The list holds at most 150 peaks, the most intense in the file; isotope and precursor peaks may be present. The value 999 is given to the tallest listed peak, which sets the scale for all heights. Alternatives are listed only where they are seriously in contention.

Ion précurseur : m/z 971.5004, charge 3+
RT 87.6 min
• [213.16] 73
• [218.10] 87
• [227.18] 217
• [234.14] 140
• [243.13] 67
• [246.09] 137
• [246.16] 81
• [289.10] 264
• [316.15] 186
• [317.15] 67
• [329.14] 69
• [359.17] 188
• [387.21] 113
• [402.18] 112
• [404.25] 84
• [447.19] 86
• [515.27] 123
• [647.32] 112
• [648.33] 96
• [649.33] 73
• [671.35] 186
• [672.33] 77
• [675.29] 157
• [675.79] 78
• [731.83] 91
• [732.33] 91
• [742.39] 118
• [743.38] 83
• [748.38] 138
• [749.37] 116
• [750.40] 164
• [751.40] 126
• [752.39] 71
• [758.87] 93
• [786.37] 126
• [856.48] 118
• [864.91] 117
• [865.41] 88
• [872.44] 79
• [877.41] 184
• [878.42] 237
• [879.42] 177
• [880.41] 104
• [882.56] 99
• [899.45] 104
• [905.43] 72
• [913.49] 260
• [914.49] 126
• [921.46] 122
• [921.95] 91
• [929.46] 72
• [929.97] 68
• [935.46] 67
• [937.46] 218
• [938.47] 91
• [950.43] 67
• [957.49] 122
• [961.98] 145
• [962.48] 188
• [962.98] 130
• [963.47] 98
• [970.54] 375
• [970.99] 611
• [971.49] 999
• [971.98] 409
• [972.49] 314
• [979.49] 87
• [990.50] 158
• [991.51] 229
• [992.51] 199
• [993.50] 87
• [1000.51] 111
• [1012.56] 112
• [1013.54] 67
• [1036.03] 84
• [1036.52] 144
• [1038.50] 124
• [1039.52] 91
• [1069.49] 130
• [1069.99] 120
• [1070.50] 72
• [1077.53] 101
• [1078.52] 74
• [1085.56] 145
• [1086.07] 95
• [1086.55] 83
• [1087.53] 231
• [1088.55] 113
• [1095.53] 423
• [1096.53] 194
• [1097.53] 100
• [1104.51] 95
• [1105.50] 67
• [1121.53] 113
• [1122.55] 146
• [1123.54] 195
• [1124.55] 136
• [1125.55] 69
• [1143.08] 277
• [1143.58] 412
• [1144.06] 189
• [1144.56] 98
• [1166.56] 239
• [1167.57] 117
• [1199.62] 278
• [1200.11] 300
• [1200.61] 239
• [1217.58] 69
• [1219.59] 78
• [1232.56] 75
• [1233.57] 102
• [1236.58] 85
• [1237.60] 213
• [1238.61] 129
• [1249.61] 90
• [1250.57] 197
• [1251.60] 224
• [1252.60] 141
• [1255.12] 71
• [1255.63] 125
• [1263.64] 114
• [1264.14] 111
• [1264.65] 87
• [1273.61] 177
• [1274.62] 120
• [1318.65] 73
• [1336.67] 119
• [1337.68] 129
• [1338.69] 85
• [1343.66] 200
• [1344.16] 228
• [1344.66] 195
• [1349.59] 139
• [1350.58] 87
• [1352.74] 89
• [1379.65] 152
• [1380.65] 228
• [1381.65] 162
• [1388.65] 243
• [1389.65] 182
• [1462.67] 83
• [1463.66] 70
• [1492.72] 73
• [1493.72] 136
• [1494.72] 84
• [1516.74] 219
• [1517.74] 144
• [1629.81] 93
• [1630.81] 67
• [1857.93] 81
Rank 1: LIC(cam)QIDVNVDLIKDWSTLDYYVAR
Probability: 99%
Chemical formula: C132H206N32O40S
Matched intensity: 27%
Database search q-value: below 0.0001
Precursor neutral mass: 2911.479 Da
Stretches of unproven order: N8-V9, D10-L11, Y20-V22, A23-R24
Marked peaks: {"227.18": "b2", "246.16": "y2", "329.14": "int. DVN", "387.21": "b3", "402.18": "int. IC(cam)Q", "515.27": "b4", "671.35": "y5", "743.38": "b6", "758.87": "y12^2", "786.37": "y6", "899.45": "y7", "929.46": "y15^2", "929.97": "y15^2+i", "1000.51": "y8", "1036.03": "y17^2", "1036.52": "y17^2+i", "1085.56": "y18^2", "1086.07": "y18^2+i", "1087.53": "y9", "1143.08": "y19^2", "1143.58": "y19^2+i", "1199.62": "y20^2", "1200.11": "y20^2+i", "1200.61": "y20^2+2i", "1263.64": "y21^2", "1264.14": "y21^2+i", "1264.65": "y21^2+2i", "1273.61": "y10", "1274.62": "y10+i", "1343.66": "y22^2", "1344.16": "y22^2+i", "1344.66": "y22^2+2i", "1388.65": "y11", "1389.65": "y11+i", "1516.74": "y12", "1517.74": "y12+i", "1629.81": "y13", "1630.81": "y13+i", "1857.93": "y15"}

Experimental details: Sample organism: Nasonia vitripennis. Proteins were proteolysed with trypsin. Measured on Q Exactive HF.